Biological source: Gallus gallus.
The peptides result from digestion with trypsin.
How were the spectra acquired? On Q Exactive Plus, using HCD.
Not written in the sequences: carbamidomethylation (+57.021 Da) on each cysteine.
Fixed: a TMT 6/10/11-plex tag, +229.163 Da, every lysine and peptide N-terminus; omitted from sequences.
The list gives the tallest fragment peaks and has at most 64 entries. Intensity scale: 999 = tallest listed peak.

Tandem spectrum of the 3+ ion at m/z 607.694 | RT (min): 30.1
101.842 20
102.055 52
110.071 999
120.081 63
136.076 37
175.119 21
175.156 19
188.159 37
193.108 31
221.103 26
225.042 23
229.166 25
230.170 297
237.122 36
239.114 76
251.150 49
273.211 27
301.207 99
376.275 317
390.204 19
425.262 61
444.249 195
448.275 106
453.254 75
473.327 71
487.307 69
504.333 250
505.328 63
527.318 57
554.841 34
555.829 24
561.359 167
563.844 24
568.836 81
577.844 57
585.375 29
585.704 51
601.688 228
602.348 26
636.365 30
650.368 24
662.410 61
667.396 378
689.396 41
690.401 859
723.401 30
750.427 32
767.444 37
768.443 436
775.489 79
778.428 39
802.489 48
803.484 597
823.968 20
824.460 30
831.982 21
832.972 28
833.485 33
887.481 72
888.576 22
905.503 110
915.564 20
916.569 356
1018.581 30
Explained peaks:
- 376.275: y1
- 504.333: y2
- 667.396: y3
- 768.443: y4
- 905.503: y5
- 453.254: y5(2+)
- 1018.581: y6
- 301.207: b1
- 448.275: b2
- 561.359: b3
- 690.401: b4
- 803.484: b5
- 916.569: b6
- 527.318: b7(2+)
- 577.844: b8(2+)
- 723.401: b10(2+)
- 487.307: y2-17
- 650.368: y3-17
- 750.427: y4-18
- 444.249: y5-18(2+)
- 568.836: b8-18(2+)
- 273.211: a1
- 662.410: a4
- 775.489: a5
- 888.576: a6
- 601.688: prec-18(3+)
- 221.103: HT-18 internal
- 239.114: HT internal
- 251.150: LH internal
- 390.204: FLE internal
- 102.055: imm E
- 110.071: imm H
- 120.081: imm F
- 136.076: imm Y
- 230.170: intact tag
Plausible peptides:
1. AFLEILHTYQK | 0.99
Molecular formula: C81[13C]8H139N17[15N]2O21; Calculated monoisotopic mass: 1820.0602 Da; Intensity explained: 86%; Precursor neutral mass: 1820.060 Da